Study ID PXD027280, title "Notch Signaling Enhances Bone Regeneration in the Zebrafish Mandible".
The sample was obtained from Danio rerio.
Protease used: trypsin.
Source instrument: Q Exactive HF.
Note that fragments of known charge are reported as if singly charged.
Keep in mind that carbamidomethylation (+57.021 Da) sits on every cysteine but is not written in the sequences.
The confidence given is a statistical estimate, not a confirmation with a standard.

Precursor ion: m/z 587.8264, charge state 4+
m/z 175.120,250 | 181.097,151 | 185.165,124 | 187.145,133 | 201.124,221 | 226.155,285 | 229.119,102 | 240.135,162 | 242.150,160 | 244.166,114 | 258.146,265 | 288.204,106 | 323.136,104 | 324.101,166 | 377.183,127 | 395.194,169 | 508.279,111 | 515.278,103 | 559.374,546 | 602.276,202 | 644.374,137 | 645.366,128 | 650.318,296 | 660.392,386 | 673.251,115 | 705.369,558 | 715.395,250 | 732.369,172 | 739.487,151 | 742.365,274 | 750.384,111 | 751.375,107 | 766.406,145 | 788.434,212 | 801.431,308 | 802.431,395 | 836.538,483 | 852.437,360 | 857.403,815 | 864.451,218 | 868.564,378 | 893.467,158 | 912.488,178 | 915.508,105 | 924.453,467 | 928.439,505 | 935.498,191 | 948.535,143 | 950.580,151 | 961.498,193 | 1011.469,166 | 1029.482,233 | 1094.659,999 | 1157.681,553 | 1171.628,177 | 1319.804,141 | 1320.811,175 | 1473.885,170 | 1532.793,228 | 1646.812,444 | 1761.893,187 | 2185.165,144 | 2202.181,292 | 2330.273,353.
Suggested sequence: IRVEEDDATPKPEIRPLIEK (90%)
Chemical formula: C103H174N28O34 | Monoisotopic mass: 2347.2747 Da | Error: +0.8 ppm | Cleavages seen: 6 of 19 | Measured neutral mass: 2347.276 Da
Interpreted peaks:
258.146 → y2-18
857.403 → b7
868.564 → y7
928.439 → b8
1011.469 → b9-18
1029.482 → b9
1094.659 → y9
1319.804 → y11
1320.811 → y11 iso1
1473.885 → y13-18
2185.165 → b19-17
2202.181 → b19